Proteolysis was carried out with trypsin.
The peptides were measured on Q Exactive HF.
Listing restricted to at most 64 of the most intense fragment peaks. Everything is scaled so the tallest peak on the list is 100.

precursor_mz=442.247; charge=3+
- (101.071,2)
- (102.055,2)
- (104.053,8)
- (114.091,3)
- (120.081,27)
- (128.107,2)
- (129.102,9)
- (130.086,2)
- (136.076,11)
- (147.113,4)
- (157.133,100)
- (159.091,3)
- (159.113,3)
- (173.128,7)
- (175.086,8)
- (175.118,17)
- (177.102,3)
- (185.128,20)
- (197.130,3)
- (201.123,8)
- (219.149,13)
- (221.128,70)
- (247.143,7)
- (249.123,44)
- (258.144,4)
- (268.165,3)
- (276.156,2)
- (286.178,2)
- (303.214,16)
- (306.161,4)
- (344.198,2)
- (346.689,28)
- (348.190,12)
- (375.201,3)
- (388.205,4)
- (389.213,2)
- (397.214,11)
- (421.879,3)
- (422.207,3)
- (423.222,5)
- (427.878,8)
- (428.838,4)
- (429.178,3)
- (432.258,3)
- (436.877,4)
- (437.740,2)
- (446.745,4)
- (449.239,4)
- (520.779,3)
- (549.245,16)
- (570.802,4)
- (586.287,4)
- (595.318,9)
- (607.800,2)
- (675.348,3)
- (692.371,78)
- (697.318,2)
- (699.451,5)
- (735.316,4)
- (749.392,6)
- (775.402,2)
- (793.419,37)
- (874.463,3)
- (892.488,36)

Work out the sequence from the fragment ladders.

With m/z 442.247 and charge 3+, the precursor has a neutral mass of 1323.719 Da.

y ladder, starting at 19.018 for water plus a proton, read from the C-terminus:
y1 175.118: +156.100 = R
y2 303.214: +128.096 = K
y3 432.258: +129.044 = E
y4 595.318: +163.060 = Y
y5 692.371: +97.053 = P
y6 793.419: +101.048 = T
y7 892.488: +99.069 = V
Remainder from the last y ion to MH+: 432.24 = an unresolved gap

b ladder from the N-terminus, baseline proton = 1.007:
b2 185.128: +184.121 = possibly A + L/I
b3 286.178: +101.050 = T

Between the cleavages of b 286.178 and y 892.488, by the precursor mass: 147.07 = F

Together the steps give {184.121}TFVTPYEKR, with each open stretch written as its mass.

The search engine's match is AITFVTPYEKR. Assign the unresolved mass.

AI accounts for the 184.121 gap (calc. 184.121).
Whole peptide: calculated 1323.719 Da, measured 1323.719.

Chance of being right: 0.99
Peak annotations: a2 = 157.133, y5 = 692.371, int. TF-28 = 221.128, int. TF = 249.123, y6 = 793.419, y7 = 892.488, y5(2+) = 346.689, Imm-F = 120.081, b2 = 185.128, y1 = 175.118, y2 = 303.214, int. FV-28 = 219.149, int. TFV = 348.190, y6(2+) = 397.214, Imm-Y = 136.076, y4 = 595.318, int. VT = 201.123, int. VT-28 = 173.128, int. FV = 247.143, y6-18(2+) = 388.205, int. EK = 258.144, y7(2+) = 446.745, y9(2+) = 570.802, int. TFVT = 449.239, y3 = 432.258, b3-18 = 268.165, y5-17 = 675.348, b3 = 286.178, Imm-E = 102.055, y6-18 = 775.402, y7-18(2+) = 437.740